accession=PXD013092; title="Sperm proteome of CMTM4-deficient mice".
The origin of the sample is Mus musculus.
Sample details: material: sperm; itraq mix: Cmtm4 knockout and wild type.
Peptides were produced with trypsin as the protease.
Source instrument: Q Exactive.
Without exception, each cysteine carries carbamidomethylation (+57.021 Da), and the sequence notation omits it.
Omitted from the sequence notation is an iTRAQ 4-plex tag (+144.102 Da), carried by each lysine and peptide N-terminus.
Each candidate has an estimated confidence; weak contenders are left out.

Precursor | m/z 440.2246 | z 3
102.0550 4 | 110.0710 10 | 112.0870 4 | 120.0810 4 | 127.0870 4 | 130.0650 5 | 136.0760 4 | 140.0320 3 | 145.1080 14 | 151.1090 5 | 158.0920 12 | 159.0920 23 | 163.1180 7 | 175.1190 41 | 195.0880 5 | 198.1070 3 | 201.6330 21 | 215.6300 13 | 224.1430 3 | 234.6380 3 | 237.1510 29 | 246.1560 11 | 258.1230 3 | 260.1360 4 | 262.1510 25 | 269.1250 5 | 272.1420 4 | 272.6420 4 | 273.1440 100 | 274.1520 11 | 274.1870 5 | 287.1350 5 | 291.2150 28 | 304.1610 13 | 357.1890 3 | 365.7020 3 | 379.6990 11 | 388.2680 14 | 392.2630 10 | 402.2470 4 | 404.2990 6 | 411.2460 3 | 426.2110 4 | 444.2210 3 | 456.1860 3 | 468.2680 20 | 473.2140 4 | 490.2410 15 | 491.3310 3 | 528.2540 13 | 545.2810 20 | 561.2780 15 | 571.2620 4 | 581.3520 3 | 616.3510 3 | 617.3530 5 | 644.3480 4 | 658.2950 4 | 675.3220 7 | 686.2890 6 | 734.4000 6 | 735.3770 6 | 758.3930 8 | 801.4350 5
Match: REDVNAWER - 0.99
Modifications: only the fixed ones
Theoretical neutral mass: 1317.6547 Da
Intensity explained: 52%
Backbone bonds with an ion: 8 of 8
Measured neutral mass: 1317.652 Da
Order not fixed by the main ion series: none
Interpreted peaks: [(175.12, "y1"), (304.16, "y2"), (490.24, "y3"), (561.28, "y4"), (675.32, "y5"), (151.11, "b1(2+)"), (215.63, "b2(2+)"), (545.28, "b3"), (273.14, "b3(2+)"), (644.35, "b4"), (758.39, "b5"), (379.70, "b5(2+)"), (158.09, "y1-NH3"), (287.14, "y2-NH3"), (473.21, "y3-NH3"), (658.30, "y5-NH3"), (528.25, "b3-NH3"), (616.35, "a4"), (258.12, "int(AW)"), (102.06, "Imm-E"), (112.09, "Imm-R-NH3"), (159.09, "Imm-W"), (145.11, "whole tag")]